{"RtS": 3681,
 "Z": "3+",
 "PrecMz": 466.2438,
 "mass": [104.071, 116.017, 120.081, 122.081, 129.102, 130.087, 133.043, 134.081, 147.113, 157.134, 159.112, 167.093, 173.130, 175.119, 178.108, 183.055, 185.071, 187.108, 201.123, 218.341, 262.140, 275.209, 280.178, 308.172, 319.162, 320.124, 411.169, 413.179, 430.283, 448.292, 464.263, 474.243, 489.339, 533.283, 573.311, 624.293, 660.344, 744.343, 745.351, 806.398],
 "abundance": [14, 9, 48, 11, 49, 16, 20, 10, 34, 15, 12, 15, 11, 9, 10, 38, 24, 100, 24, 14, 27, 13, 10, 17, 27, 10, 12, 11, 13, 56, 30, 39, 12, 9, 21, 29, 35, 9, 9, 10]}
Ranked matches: {"H(cam)IGVC(cam)ISVANNR": "60%", "(cam)-HIGVC(cam)ISVANNR": "5%", "(cam)-HLGVC(cam)ISVANNR": "5%", "none of these": "30%"}
Explained peaks (first sequence): 474.243: y4+ | 660.344: y6+ | 464.263: b4+ | 624.293: b5+ | 573.311: y5+ | 133.043: C(cam) immonium | 308.172: b2+ | 167.093: a1+ | 806.398: b7-H2O+ | 280.178: a2+ | 175.119: y1+

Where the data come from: Organism: Homo sapiens. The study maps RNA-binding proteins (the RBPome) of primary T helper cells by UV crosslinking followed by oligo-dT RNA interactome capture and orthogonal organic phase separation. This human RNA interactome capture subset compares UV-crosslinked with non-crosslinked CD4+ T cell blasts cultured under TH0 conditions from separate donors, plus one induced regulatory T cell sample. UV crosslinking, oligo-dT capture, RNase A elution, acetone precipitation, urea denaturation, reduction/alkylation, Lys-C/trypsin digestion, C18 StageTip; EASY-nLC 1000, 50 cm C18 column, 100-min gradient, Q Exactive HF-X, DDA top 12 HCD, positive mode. Recorded for this sample: material: CD4+ T helper cells (TH0 culture); treatment: UV crosslinking; extract: oligo-dT RNA interactome capture eluate, RNase treated. Proteolysis: trypsin. Peptide fragmentation: HCD.